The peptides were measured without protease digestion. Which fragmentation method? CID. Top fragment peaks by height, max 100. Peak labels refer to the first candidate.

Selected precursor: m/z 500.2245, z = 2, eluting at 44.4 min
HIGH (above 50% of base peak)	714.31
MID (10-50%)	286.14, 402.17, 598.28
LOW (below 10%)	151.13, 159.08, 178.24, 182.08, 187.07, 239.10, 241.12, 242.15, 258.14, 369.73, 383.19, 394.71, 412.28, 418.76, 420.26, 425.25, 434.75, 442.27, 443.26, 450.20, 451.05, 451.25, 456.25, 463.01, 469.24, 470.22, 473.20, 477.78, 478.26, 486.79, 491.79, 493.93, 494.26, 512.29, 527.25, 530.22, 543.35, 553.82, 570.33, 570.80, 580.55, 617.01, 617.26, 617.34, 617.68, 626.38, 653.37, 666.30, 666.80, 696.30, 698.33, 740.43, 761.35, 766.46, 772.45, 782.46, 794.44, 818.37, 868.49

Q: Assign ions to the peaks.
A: y7 = 714.31 | b3 = 286.14 | b7 = 598.28 | y3 = 402.17 | b2 = 187.07 | b8 = 761.35 | y6 = 617.26 | y5 = 530.22 | b5 = 470.22 | y4 = 473.20 | a2 = 159.08 | b4 = 383.19 | b6 = 527.25 | a3 = 258.14 | y2 = 239.10 | b9 = 818.37 | y1 = 182.08 | y7-18 = 696.30

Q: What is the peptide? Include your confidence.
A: {"GEVPSGAYGY": "99%"}
Probably mixed in: KLAEGAGIQL/2 at m/z 500.30, with b4 = 442.27 | b6 = 570.33 | b8 = 740.43 | b9 = 868.49